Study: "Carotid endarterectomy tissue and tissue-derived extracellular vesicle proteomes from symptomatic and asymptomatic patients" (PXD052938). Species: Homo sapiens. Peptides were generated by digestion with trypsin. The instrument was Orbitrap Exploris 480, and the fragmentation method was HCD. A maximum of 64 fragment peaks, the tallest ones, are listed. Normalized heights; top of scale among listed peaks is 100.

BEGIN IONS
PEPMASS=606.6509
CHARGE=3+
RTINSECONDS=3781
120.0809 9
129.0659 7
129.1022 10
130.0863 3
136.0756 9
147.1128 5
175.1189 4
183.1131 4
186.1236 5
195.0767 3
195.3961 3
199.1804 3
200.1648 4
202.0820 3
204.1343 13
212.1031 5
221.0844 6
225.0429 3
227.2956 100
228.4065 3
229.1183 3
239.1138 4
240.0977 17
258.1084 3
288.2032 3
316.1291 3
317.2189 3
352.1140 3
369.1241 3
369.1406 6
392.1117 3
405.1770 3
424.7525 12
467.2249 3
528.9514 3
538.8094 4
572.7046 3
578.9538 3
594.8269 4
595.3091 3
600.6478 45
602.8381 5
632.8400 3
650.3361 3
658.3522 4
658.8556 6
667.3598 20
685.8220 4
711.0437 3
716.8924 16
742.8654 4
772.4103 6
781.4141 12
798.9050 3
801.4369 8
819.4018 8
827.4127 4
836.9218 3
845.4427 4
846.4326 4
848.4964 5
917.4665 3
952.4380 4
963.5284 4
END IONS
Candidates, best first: {"QQEVEQLDFRDLLGK": "99%"}
Mods: none; Theoretical neutral mass: 1816.9319 Da; Precursor mass error: -0.6 ppm; Share of listed intensity explained: 50%; Bond coverage: 11 of 14; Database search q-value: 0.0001; Taxon: Homo sapiens; Observed mass: 1816.931 Da; Order not fixed by the main ion series: F9-L12
Peak assignments: y1 at 147.1128 | y2 at 204.1343 | y3 at 317.2189 | y7 at 848.4964 | y7++ at 424.7525 | y8 at 963.5284 | y9++ at 538.8094 | y10++ at 602.8381 | y11++ at 667.3598 | y12++ at 716.8924 | y13++ at 781.4141 | y14++ at 845.4427 | y1-H2O at 129.1022 | y1-NH3 at 130.0863 | y2-H2O at 186.1236 | y11-H2O++ at 658.3522 | y13-H2O++ at 772.4103 | b2-H2O at 239.1138 | b2-NH3 at 240.0977 | b3-NH3 at 369.1406 | b4-H2O at 467.2249 | b8-H2O at 952.4380 | b11-H2O++ at 685.8220 | b13-H2O++ at 798.9050 | b14-H2O++ at 827.4127 | precursor-H2O+++ at 600.6478 | int(EV) at 229.1183 | int(QE) at 258.1084 | immonium F at 120.0809